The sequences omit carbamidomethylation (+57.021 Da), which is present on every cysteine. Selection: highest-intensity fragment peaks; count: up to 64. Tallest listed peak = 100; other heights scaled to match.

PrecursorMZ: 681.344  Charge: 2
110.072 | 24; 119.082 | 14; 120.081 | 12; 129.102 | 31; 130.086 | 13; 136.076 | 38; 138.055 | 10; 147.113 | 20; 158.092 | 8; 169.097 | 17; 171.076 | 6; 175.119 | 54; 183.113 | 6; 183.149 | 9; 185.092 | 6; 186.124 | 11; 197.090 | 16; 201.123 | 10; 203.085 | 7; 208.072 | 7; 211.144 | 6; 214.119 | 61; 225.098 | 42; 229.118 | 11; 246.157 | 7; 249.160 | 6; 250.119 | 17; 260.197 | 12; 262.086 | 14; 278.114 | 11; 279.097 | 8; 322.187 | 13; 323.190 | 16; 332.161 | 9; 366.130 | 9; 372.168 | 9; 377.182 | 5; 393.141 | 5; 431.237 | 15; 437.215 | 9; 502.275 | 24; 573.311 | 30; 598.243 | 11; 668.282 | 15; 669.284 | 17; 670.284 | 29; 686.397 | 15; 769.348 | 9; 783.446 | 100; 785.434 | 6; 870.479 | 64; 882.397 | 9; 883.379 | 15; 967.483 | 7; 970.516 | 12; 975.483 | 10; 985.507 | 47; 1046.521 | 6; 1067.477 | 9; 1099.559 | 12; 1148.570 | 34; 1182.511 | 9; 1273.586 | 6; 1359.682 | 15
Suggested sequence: VNYDSPLAAANAR
Probability: 0.99
Alternative assignments: -
PTMs: none; Neutral mass: 1360.673 Da; Order taken from the database: V1-N2, A10-N11
Annotation: 136.08 is Y immonium | 158.09 is y1-NH3 | 175.12 is y1 | 183.15 is PL-CO internal | 185.09 is SP internal | 186.12 is a2 | 197.09 is b2-NH3 | 211.14 is PL internal | 214.12 is b2 | 246.16 is y2 | 250.12 is NY-CO internal | 278.11 is NY internal | 279.10 is YD internal | 366.13 is YDS internal | 377.18 is b3 | 393.14 is NYD internal | 431.24 is y4 | 502.28 is y5 | 573.31 is y6 | 686.40 is y7 | 783.45 is y8 | 870.48 is y9 | 985.51 is y10 | 1148.57 is y11

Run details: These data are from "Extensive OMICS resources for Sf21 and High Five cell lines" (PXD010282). Species in the dataset: Spodoptera frugiperda and Trichoplusia ni. The sample: strain: Sf21; material: cells; extract: tryptic peptides, high pH reversed-phase prefractionated; method: MaxQuant Andromeda peak list, HCD FTMS. Protease used: trypsin. The software merged each recognised isotope cluster into one peak at charge 1.